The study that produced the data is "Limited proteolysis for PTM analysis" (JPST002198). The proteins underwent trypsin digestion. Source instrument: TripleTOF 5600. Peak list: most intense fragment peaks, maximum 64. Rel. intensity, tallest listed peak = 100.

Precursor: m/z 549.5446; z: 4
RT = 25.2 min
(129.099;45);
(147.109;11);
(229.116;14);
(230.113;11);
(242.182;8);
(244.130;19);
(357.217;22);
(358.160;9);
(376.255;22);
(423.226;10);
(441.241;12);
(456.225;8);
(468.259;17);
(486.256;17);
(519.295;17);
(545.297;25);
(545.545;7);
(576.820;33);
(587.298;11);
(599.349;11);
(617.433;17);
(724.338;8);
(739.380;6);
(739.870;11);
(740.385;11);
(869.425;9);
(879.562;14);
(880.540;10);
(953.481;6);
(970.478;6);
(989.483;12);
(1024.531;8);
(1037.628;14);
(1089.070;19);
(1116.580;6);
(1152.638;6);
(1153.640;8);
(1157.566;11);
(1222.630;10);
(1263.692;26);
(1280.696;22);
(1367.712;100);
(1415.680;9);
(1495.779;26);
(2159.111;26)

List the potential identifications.
LKDLETQSQDGTFDKLTKK
Assignment confidence: confident, 99%

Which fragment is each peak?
[(230.113, "internal-TQ"), (242.182, "b2"), (244.130, "internal-KD"), (357.217, "b3"), (358.160, "internal-DLE"), (376.255, "y3"), (486.256, "internal-KDLE"), (519.295, "y9^2"), (545.297, "precursor-NH3^4"), (545.545, "precursor-NH3^4 isotope"), (576.820, "y10^2"), (599.349, "b5"), (617.433, "y5"), (739.380, "y13-H2O^2"), (739.870, "y13-NH3^2"), (1152.638, "y10"), (1280.696, "y11"), (1367.712, "y12"), (1495.779, "y13")]

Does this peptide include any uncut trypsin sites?
The enzyme failed to cut after K2, K15 and K18, giving a count of 3.

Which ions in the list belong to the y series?
y3, y5, y9, y10, y11, y12 and y13.

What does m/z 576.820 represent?
That peak, m/z 576.820, is y10^2: the last 10 residues (DGTFDKLTKK), charge 2+.